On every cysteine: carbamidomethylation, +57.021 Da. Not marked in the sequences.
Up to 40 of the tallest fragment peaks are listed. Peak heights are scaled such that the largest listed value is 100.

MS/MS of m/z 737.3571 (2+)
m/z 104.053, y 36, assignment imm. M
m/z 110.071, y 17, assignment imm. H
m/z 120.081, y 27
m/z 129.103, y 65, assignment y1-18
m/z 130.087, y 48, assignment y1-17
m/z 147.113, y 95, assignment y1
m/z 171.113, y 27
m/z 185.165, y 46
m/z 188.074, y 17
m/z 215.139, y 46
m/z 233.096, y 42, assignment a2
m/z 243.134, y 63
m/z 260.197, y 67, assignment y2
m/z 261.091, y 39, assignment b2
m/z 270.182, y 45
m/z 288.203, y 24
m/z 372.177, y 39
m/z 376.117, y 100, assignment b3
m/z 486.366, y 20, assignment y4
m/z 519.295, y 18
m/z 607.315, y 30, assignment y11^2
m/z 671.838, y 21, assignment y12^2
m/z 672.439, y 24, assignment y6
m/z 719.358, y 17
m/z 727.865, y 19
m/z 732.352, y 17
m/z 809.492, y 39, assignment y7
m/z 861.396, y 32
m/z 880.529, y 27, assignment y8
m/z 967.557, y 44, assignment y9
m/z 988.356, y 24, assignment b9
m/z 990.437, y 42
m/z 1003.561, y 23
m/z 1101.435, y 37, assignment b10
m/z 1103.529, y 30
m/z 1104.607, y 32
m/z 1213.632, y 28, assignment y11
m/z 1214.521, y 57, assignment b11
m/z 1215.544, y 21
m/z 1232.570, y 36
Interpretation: MEDMSAHADLLLK
How sure: almost certain
Alternative assignments: none close
Mods: none; Precursor mass error: -0.5 ppm; Matched intensity: 58%; Backbone bonds with an ion: 11 of 12; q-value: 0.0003; From protein: Obscurin (PSYICH_LOCUS8494, A0A9P0GFX6); Position in protein: 1349-1361; Measured neutral mass: 1472.700 Da

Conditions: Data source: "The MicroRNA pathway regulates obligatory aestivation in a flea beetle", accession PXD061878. The sample derives from Psylliodes chrysocephalus. Sample details: material: whole body, adult females (pool of 4). The proteins underwent trypsin digestion. Data were collected with HCD fragmentation on Q Exactive.